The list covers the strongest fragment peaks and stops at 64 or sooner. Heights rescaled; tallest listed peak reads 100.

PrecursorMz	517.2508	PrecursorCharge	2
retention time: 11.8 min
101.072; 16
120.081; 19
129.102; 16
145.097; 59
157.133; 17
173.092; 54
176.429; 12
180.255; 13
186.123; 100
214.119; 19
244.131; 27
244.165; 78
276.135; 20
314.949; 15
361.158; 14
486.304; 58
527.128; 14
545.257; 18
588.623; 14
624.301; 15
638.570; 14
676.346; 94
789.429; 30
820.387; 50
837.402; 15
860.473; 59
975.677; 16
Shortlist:
- NVFQADDPK (probable, 90%)
PTMs: none | Error: -0.6 ppm | Backbone bonds with an ion: 3 of 8 | Protein: 3-hydroxy-5-phosphonooxypentane-2,4-dione thiolase (CPZ25_008810, A0A4P9C9K5) | Location: 255-263 | Organism: Eubacterium maltosivorans | Neutral mass: 1032.487 Da
Fragment ions:
imm. Q: 101.072
imm. F: 120.081
y1-H2O: 129.102
a2: 186.123
b2: 214.119
y2: 244.165
y5: 545.257
y7: 820.387

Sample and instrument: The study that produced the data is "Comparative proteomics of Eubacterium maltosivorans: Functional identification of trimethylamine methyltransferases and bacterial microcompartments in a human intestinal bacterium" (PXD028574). The sample comes from Eubacterium maltosivorans. Cleavage enzyme: trypsin. Instrument: Orbitrap Exploris 480, HCD.